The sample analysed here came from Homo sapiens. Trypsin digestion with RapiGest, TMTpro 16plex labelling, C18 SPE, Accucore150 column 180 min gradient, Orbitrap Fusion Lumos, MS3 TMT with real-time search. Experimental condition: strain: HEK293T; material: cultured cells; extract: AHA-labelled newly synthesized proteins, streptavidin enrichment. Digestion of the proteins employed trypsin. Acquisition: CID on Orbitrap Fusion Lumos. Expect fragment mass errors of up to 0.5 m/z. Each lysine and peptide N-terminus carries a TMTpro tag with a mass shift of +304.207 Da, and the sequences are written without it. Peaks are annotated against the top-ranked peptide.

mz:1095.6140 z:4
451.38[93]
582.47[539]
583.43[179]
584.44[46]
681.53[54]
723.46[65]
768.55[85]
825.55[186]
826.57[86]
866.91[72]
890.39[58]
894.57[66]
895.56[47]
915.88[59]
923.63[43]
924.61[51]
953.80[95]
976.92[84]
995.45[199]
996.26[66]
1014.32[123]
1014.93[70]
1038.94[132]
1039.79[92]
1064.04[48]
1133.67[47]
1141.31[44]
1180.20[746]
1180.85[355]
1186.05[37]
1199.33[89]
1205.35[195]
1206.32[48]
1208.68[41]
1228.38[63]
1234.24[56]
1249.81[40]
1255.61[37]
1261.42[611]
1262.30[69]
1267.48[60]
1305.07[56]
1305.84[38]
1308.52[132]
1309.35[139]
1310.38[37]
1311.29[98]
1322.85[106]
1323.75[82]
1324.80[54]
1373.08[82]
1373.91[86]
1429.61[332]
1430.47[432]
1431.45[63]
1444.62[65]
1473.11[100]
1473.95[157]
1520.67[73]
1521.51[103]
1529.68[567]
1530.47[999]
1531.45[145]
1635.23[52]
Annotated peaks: 1529.68 [b27^2], 582.47 [y2], 1429.61 [b25^2], 995.45 [b17^2], 825.55 [y5], 583.43 [y2 isotope], 1038.94 [b18^2], 1308.52 [b23^2], 1322.85 [y10], 1473.11 [b26^2], 451.38 [y1], 1199.33 [b21-H2O^2], 826.57 [y5 isotope], 768.55 [y4], 1323.75 [y10 isotope], 1373.08 [b24^2], 894.57 [b6], 681.53 [y3], 924.61 [y6], 1133.67 [b9], 895.56 [b6 isotope], 1249.81 [b22-H2O^2]
Candidate peptides:
#1 NSFGLAPAAPLQVHAPLSPNQTVEISLPLSTVGSVMK (very likely)
Formula: C185[13C]14H326N46[15N]4O57S | Calculated monoisotopic mass: 4378.4220 Da | Explained intensity: 36% | Bond coverage: 15 of 36 | Protein match: AP-1 complex subunit beta-1 (AP1B1, Q10567) | Protein positions: 769-805 | Taxon: Homo sapiens